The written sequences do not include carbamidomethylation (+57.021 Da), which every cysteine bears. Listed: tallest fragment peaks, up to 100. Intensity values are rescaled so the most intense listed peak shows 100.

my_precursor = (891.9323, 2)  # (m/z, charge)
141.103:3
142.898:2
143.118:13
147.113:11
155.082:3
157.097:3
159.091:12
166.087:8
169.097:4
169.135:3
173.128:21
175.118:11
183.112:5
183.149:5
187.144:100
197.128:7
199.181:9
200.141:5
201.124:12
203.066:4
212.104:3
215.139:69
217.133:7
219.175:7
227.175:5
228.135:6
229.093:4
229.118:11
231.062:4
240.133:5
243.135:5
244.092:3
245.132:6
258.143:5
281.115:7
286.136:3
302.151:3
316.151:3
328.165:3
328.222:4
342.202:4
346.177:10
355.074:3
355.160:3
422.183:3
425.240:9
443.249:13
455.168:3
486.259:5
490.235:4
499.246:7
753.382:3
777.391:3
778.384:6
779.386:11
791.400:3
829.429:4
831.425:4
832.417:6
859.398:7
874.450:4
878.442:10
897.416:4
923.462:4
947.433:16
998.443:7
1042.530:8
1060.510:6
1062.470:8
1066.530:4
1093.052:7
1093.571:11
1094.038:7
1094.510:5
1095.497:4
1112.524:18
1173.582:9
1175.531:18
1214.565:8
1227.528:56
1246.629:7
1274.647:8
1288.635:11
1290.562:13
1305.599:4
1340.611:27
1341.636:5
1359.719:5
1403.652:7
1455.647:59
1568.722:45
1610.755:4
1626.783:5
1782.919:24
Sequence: TLLDIDNTRMTLDDF - almost certain, 99%
Mass error: -0.3 ppm | Share of listed intensity explained: 55% | Backbone bonds with an ion: 11 of 14 | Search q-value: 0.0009 | Protein's organism: Homo sapiens | Cleavage: one end was not made by the enzyme | Order not shown by the fragments: T1-L2, R9-M10, L12-D13
Fragment ions: y1 (166.087); y2 (281.115); y7 (897.416); y8 (998.443); y9 (1112.524); y10 (1227.528); y11 (1340.611); y12 (1455.647); y13 (1568.722); b2 (215.139); b3 (328.222); b4 (443.249); b10 (1173.582); b11 (1274.647); y9-H2O (1094.510); y9-NH3 (1095.497); y14-H2O++ (832.417); b2-H2O (197.128); b4-H2O (425.240); a2 (187.144); int LL-CO (199.181); int LD-CO (201.124); int DD-CO (203.066); int LL (227.175); int LD (229.118); int DD (231.062); int LLD (342.202); int MTL (346.177)

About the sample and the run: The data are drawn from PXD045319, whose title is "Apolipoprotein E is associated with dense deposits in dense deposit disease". organism=Homo sapiens. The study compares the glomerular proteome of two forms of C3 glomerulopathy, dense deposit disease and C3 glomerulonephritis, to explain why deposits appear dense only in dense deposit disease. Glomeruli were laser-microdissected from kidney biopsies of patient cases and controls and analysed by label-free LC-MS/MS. FFPE kidney sections; glomeruli laser-microdissected, heat-extracted in Tris/zwittergent, reduced (TCEP), alkylated, trypsin/LysC digested; nanoLC C18 80-min gradient, DDA on Orbitrap Exploris 480 or Q Exactive HF. The sample: material: laser-microdissected glomeruli (FFPE kidney biopsy); clinical group: C3 glomerulonephritis. enzyme=trypsin.